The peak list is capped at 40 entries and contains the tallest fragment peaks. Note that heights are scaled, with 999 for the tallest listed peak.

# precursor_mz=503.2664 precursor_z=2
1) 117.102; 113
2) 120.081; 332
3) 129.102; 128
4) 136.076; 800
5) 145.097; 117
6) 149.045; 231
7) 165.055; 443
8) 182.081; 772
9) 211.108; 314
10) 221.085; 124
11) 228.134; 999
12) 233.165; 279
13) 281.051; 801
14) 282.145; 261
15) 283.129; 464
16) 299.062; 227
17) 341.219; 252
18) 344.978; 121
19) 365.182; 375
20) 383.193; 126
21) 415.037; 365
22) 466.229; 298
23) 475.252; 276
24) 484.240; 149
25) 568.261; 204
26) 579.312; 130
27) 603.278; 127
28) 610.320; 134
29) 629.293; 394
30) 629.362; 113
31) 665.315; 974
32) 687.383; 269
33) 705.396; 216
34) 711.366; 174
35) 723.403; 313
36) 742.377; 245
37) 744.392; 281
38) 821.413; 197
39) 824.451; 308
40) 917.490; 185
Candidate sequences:
- VQIPPSTTY (0.99)
Precursor mass error: +0.4 ppm
Matched intensity: 49%
Backbone bonds with an ion: 5 of 8
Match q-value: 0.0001
Protein: Interleukin enhancer-binding factor 3 (ILF3, Q12906)
Protein's organism: Homo sapiens
Peaks accounted for:
imm Y 136.076
y1 182.081
b2-NH3 211.108
b2 228.134
int(PPS) 282.145
y2 283.129
b3 341.219
int(PPST) 383.193
int(PPSTT) 484.240
y5 568.261
y6 665.315
b7-H2O 705.396
b7 723.403
b8 824.451

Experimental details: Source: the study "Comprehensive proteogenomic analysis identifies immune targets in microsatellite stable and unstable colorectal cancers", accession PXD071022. The biological source of the sample is Homo sapiens. Sample conditions: material: primary tumor tissue (colon); clinical group: colorectal adenocarcinoma; extract: HLA class I peptides (W6/32 immunoprecipitation). The peptides went into the measurement without being digested by a protease. Instrument of acquisition: Orbitrap Ascend.